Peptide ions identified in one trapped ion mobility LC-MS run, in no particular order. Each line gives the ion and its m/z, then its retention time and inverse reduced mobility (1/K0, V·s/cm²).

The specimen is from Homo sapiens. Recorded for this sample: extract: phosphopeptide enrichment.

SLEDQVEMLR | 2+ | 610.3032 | 31.0 min | 0.882